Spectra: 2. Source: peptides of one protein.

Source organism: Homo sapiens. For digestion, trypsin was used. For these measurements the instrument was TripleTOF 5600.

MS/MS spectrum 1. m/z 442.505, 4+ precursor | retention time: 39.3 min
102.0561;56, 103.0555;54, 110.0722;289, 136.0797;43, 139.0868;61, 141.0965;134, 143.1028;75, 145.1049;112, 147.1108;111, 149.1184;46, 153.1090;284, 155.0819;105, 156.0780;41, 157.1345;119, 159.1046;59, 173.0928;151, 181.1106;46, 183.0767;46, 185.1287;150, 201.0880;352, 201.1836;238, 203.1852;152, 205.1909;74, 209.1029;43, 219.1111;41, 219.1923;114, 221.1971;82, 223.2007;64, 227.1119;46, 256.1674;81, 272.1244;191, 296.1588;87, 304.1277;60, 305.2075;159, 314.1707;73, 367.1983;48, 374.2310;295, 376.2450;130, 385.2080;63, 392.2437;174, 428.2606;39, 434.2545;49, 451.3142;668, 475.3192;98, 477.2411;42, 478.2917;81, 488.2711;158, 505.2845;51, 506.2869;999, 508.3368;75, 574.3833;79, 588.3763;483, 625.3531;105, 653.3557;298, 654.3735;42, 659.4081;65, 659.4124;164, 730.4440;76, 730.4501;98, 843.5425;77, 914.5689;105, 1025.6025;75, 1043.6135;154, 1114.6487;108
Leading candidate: [iTRAQ8plex]-SNFAEALAAHK[iTRAQ8plex] (almost certain, 99%)
Matched peaks: b2 506.29, y1 451.31, y2 588.38, int(AE) 201.09, b3 653.36, Imm-H 110.07, int(AEA) 272.12, b1 392.24, y3 659.41, b2-H2O 488.27, y7 1043.61, int(AE-CO) 173.09, int(AL) 185.13, int(AL-CO) 157.13, y8 1114.65, y6 914.57, y4 730.45, int(EAL-H2O) 296.16, int(ALA) 256.17, a2 478.29, y7-H2O 1025.60, int(EAL) 314.17, int(AEAL) 385.21, Imm-E 102.06, int(AE-H2O) 183.08, int(AH) 209.10, int(FA) 219.11

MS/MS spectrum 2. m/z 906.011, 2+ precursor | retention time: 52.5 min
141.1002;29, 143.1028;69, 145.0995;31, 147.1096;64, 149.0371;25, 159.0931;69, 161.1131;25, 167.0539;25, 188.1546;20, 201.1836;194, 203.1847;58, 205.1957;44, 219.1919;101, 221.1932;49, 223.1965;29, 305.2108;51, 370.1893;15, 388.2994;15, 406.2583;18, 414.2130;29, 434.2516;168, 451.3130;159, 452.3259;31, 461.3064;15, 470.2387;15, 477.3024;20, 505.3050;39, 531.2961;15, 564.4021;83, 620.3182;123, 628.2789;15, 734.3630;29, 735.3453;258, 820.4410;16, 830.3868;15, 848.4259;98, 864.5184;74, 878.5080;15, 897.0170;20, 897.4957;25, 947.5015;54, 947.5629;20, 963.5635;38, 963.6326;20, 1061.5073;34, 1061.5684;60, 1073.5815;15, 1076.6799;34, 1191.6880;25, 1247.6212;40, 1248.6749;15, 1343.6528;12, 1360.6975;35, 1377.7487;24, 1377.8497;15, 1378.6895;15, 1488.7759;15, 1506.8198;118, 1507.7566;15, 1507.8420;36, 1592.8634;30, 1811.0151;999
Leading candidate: [iTRAQ8plex]-EADDIVNWLK[iTRAQ8plex] (almost certain, 99%)
Matched peaks: prec 1811.02, b4 735.35, b1 434.25, y1 451.31, b3 620.32, b5 848.43, y2 564.40, y4 864.52, Imm-W 159.09, b6 947.50, cleaved tag 305.21, b8 1247.62, b9 1360.70, y6 1076.68, int(NWL) 414.21, prec-NH3++ 897.50, y7 1191.69, y9 1377.75, prec-H2O++ 897.02, a2 477.30, a1 406.26, b9-NH3 1343.65

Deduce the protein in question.
Protein disulfide-isomerase (P4HB, P07237).

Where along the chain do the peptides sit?
SNFAEALAAHK (32-42), EADDIVNWLK (121-130).

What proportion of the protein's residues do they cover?
The peptides include 21 of the 508 residues of the protein (4%).